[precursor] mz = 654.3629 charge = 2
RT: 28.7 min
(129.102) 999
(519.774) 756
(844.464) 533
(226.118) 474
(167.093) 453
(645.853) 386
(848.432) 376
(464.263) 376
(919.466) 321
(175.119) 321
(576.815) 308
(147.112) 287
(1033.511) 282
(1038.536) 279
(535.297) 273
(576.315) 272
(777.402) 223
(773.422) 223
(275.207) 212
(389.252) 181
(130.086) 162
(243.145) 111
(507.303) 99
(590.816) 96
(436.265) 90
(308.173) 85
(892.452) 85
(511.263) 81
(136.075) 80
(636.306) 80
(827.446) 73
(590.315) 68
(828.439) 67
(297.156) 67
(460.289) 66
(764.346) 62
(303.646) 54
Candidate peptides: {"GVIH[+57.0215]ANQAANKK": "fairly high"}
Mods: carbamidomethylation on H4 | Calculated monoisotopic mass: 1306.7106 Da | Error: +0.5 ppm | Intensity explained: 79% | Cleavages seen: 9 of 11 | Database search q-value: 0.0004 | Protein's organism: Amycolatopsis mediterranei | Measured neutral mass: 1306.711 Da | Stretches of unproven order: G1-V2, N6-Q7
Explained peaks: 147.112 (y1 +K), 275.207 (y2 +K), 389.252 (y3 +N), 460.289 (y4 +A), 773.422 (y7 +NQA), 844.464 (y8 +A), 1038.536 (y9 +H[+57.0215]), 519.774 (y9^2), 576.315 (y10^2 +I), 464.263 (b4), 535.297 (b5 +A), 777.402 (b7 +NQ), 848.432 (b8 +A), 919.466 (b9 +A), 1033.511 (b10 +N), 130.086 (y1-NH3), 827.446 (y8-NH3), 511.263 (y9-NH3^2), 129.102 (a2), 436.265 (a4), 507.303 (a5), 645.853 (prec-NH3^2), 243.145 (internal NK), 308.173 (internal IH[+57.0215]), 576.815 (y10^2 M+1)

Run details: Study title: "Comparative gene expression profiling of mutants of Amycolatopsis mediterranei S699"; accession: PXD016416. The sample is from Amycolatopsis mediterranei S699. Experimental condition: material: cells. Proteins were cut into peptides with trypsin. Recorded on Q Exactive.